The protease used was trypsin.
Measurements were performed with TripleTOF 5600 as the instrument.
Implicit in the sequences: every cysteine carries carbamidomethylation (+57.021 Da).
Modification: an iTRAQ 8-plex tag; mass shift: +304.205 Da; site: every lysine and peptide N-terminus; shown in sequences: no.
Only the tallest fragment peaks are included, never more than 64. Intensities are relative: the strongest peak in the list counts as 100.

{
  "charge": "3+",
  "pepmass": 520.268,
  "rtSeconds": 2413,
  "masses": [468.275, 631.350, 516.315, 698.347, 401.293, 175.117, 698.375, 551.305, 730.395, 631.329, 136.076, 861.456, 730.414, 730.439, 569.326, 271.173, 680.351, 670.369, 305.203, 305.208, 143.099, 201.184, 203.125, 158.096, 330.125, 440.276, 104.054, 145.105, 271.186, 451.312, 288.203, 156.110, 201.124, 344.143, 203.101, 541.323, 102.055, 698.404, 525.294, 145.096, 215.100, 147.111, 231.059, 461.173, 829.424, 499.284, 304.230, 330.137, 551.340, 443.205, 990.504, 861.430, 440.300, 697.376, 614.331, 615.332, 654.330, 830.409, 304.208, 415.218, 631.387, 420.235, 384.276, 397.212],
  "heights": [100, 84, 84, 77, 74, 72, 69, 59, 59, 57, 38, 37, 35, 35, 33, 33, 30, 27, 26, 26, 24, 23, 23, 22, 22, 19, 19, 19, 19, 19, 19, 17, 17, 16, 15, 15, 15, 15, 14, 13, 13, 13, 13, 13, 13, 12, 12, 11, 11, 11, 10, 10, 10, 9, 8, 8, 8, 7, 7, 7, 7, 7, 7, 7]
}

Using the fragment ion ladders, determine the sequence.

Precursor m/z = 520.268, charge = 3+, neutral mass = 1557.782 Da.

y ladder (C-terminus first), start = water + proton (19.018):
y1 175.117: +156.099 = R
y2 288.203: +113.086 = L/I
y3 401.293: +113.090 = L/I
y4 516.315: +115.022 = D
y5 631.350: +115.035 = D
y6 730.414: +99.064 = V
y7 861.456: +131.042 = M
y8 990.504: +129.048 = E
Difference between MH+ and the last y ion: 568.29 = unidentified residues

b series, read from the N-terminus, beginning at a proton (1.007):
b1 468.275: +467.268 = Y with the terminal +304.21
b2 569.326: +101.051 = T
b3 698.375: +129.049 = E
b4 829.424: +131.049 = M

Calculated mass 1557.802 Da; matched peptide YTEMVDDIIR. The mass differences alone cannot distinguish L from I.

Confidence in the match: 0.99
Assignments: 102.055 [immonium E] | 104.054 [immonium M] | 136.076 [immonium Y] | 158.096 [y1-NH3] | 175.117 [y1] | 215.100 [internal-VD] | 231.059 [internal-DD] | 271.173 [y2-NH3] | 288.203 [y2] | 330.137 [internal-VDD] | 344.143 [internal-DDI] | 384.276 [y3-NH3] | 401.293 [y3] | 440.276 [a1] | 461.173 [internal-MVDD] | 468.275 [b1] | 499.284 [y4-NH3] | 516.315 [y4] | 541.323 [a2] | 551.305 [b2-H2O] | 569.326 [b2] | 614.331 [y5-NH3] | 631.350 [y5] | 670.369 [a3] | 680.351 [b3-H2O] | 698.375 [b3] | 730.414 [y6] | 829.424 [b4] | 861.456 [y7] | 990.504 [y8]